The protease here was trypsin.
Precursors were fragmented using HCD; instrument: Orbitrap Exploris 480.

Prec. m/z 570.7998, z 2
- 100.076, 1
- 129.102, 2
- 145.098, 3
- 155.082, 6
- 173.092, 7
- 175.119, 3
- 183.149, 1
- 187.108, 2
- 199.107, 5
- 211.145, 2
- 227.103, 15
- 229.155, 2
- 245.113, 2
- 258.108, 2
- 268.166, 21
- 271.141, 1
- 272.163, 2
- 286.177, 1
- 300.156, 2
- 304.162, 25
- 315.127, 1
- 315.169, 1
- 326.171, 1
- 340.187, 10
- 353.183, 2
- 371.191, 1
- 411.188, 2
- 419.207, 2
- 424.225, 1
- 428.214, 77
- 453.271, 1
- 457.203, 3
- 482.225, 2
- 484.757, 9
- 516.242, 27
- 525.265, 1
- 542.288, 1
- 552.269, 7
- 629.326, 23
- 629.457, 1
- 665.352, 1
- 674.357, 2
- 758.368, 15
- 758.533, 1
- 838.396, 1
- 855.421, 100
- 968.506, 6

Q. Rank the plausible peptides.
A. {"ATLPELPDER": "99%"}

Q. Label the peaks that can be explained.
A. 855.42 y7 | 428.21 y7²⁺ | 516.24 y4 | 304.16 y2 | 629.33 y5 | 268.17 b3-H2O | 227.10 PE internal | 758.37 y6 | 340.19 LPE internal | 484.76 y8²⁺ | 173.09 b2 | 552.27 PELPD internal | 155.08 b2-H2O | 968.51 y8 | 199.11 PE-CO internal | 145.10 a2 | 175.12 y1 | 419.21 y7-H2O²⁺ | 211.15 LP internal | 838.40 y7-NH3 | 183.15 LP-CO internal | 286.18 b3 | 326.17 LPD internal | 453.27 LPEL internal | 315.17 y5²⁺

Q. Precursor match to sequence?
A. Expected m/z 570.7984; deviation +2.4 ppm.

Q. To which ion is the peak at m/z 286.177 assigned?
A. You are looking at b3 at m/z 286.177, which corresponds to the first 3 residues (ATL), charge 1+.

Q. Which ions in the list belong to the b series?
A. b2 and b3.

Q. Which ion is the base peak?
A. Identity of m/z 855.421: y7 - the last 7 residues (PELPDER), charge 1+.